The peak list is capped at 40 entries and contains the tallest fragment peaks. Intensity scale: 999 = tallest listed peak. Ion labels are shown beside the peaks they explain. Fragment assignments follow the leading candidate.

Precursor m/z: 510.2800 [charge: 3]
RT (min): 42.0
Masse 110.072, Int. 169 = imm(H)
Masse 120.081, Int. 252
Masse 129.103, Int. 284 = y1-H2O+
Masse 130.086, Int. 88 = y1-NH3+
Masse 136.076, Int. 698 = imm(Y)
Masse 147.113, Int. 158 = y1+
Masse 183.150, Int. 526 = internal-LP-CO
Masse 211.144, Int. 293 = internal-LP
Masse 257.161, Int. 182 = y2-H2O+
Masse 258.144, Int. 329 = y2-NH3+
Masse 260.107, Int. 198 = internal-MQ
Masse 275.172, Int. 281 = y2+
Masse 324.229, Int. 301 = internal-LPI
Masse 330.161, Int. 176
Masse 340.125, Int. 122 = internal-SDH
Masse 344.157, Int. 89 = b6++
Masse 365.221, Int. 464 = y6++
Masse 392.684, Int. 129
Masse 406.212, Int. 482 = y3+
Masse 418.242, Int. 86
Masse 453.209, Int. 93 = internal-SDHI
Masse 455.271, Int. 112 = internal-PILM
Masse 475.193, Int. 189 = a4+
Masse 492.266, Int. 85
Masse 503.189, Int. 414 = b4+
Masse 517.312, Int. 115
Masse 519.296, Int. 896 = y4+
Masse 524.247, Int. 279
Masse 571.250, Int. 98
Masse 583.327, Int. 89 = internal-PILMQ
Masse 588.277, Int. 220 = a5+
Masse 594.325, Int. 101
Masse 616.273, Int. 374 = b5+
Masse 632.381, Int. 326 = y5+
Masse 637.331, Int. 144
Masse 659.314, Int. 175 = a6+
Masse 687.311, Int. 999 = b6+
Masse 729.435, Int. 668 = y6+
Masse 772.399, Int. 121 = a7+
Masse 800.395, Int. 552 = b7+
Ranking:
* YSDHIALPILMQK [0.99]
Modifications: none | Theoretical neutral mass: 1527.8119 Da | Precursor error: +4.1 ppm | Share of listed intensity explained: 87% | Order taken from the database: Y1-H4

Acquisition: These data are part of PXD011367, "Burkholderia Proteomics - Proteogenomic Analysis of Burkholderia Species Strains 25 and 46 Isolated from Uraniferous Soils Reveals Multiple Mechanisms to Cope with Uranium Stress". The biological source of the sample is Burkholderia sp. H5.7(2011). Conditions of this sample: strain: SRS-46; genome: SAMN08567954; material: cells; treatment: untreated (no uranium); dose: 0 µM uranium; time: 1 day; medium: 4 M medium with 0.04% yeast extract. Digested with trypsin. MS instrument: Q Exactive.